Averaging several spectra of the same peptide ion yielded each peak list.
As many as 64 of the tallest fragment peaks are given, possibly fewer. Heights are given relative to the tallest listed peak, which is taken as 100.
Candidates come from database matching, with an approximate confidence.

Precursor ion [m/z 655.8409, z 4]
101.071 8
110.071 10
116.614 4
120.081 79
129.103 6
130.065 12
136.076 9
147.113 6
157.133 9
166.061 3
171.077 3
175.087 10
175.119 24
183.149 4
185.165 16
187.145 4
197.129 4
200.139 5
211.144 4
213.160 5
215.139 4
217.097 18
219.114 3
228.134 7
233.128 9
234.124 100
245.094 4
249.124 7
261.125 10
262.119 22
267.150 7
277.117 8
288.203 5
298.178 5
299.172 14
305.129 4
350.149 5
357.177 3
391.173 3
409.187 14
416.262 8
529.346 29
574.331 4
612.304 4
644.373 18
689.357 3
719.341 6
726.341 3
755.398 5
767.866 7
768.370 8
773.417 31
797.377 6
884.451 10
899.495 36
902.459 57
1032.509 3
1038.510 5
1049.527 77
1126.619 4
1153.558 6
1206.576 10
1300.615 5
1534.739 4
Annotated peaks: 175.119 is y1 | 612.304 is y4 | 726.341 is y5 | 797.377 is y6 | 1038.510 is y8 | 1153.558 is y9 | 1300.615 is y10 | 719.341 is y11++ | 1534.739 is y12 | 767.866 is y12++ | 213.160 is b2 | 185.165 is a2 | 299.172 is int. IAN | 357.177 is int. DQI | 101.071 is Q immonium | 110.071 is H immonium | 120.081 is F immonium | 136.076 is Y immonium | 768.370 is y12++ isotope
Peptide: LVQSTLPYLAPHFDQIANHHYR
Assignment confidence: 90%
Runners-up: -
Mods: none; Monoisotopic mass: 2619.3346 Da; Intensity explained: 27%; Bond coverage: 10 of 21; Protein match: Dipeptidyl carboxypeptidase (dcp, P24171)

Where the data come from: Taxon: Escherichia coli. Fragmentation mode: HCD.